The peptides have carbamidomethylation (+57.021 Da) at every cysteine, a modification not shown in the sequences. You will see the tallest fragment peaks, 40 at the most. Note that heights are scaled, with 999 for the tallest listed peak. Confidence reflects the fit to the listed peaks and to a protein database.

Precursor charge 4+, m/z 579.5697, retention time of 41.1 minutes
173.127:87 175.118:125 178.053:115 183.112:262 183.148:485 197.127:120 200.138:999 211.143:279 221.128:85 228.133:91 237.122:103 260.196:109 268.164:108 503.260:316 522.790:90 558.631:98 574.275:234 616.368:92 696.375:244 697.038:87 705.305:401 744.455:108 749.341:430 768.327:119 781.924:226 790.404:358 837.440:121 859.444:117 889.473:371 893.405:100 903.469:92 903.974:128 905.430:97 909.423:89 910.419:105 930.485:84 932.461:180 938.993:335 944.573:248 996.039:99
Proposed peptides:
1. NLPLADQGSSHHITVKINELK at M+1 | 90%
Formula: C101H168N30O32
Theoretical neutral mass: 2313.2441 Da
Matched intensity: 36%
Backbone bonds with an ion: 8 of 20
Source protein: Desmoplakin (DSP, P15924)
Species: Homo sapiens
Explained peaks: 260.196 y2; 616.368 y5; 744.455 y6; 944.573 y8; 781.924 y14 2+; 903.469 y16 2+; 938.993 y17 2+; 696.375 y19 3+; 228.133 b2; 837.440 y15-NH3 2+; 930.485 y17-NH3 2+; 200.138 a2; 903.974 y16 2+ 13C

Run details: The sample material stems from Homo sapiens. Conditions of this sample: material: urine; method: MStern blot, Q Exactive, 75 min gradient, DDA. Peptides were produced with trypsin as the protease. The fragmentation method was HCD.